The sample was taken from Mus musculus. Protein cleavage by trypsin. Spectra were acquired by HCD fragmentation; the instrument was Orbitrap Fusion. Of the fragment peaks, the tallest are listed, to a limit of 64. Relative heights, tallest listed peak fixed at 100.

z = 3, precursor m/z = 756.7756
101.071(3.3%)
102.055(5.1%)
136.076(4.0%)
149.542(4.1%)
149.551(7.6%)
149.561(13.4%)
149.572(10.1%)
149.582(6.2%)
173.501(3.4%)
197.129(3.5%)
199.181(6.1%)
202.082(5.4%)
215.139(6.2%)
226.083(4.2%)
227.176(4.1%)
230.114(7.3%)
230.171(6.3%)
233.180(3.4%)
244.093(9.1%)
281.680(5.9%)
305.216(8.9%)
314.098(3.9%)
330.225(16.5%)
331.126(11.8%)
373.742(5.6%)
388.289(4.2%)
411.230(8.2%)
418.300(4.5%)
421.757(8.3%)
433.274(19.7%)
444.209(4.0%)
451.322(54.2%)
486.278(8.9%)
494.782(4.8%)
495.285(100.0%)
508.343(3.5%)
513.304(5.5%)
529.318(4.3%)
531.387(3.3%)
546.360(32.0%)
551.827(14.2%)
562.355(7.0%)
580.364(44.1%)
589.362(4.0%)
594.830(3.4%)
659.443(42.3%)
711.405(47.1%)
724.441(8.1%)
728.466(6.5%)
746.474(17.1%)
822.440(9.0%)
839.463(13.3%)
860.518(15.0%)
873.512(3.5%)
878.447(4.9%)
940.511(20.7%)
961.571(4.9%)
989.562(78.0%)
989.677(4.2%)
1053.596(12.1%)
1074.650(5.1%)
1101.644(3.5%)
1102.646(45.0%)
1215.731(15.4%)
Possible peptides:
#1 [TMTpro]-QLLSNELLLTQMEK[TMTpro] | firm, 99%
Formula: C88[13C]14H176N20[15N]4O30S
Mass error: -0.3 ppm
Intensity explained: 68%
Bond coverage: 13 of 13
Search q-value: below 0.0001
Taxon: Mus musculus
Labelled peaks:
989.562,b_6
451.322,y_1
711.405,y_3
1102.646,b_7
580.364,y_2
659.443,b_3
546.360,b_2
940.511,y_5
433.274,b_1
746.474,b_4
1215.731,b_8
860.518,b_5
839.463,y_4
1053.596,y_6
331.126,internal SNE
244.093,internal NE
822.440,y_4-NH3
305.216,tag ion
411.230,y_4-H2O++
230.114,internal TQ
562.355,y_2-H2O
728.466,b_4-H2O
215.139,internal LT
199.181,internal LL-CO
281.680,y_2-H2O++
202.082,internal SN
102.055,imm. E
1074.650,a_7
961.571,a_6
226.083,internal NE-H2O
227.176,internal LL
444.209,internal LSNE
197.129,internal LT-H2O
101.071,imm. Q